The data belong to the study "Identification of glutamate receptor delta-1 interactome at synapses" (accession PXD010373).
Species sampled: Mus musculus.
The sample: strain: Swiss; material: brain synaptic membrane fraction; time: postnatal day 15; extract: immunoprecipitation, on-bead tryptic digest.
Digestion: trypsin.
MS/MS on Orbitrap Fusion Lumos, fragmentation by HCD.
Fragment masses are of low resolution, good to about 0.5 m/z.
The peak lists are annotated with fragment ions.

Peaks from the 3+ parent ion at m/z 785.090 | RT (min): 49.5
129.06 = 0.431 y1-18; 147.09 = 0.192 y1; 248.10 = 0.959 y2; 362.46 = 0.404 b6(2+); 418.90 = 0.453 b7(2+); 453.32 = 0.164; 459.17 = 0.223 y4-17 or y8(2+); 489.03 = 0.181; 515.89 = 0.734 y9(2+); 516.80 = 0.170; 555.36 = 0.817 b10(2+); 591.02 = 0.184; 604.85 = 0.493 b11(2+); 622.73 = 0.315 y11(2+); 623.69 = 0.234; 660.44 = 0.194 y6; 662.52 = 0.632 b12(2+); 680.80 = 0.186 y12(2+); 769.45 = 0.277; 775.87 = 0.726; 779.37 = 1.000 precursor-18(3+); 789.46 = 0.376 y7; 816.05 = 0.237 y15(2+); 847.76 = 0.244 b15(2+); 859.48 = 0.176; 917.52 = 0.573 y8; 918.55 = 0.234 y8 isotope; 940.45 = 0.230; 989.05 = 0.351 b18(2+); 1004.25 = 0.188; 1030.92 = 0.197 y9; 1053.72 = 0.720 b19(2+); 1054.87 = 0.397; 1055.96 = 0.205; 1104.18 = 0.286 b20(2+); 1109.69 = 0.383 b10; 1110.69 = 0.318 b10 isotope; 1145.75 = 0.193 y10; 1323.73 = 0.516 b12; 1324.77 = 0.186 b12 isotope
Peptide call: MRGHQLLSADVDIKELAVETK
Confidence: firm
Elemental formula: C101H173N29O33S
Share of listed intensity explained: 79%
Bond coverage: 12 of 20
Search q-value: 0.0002
Source protein: Vesicle-fusing ATPase (Nsf, P46460)
Measured neutral mass: 2352.248 Da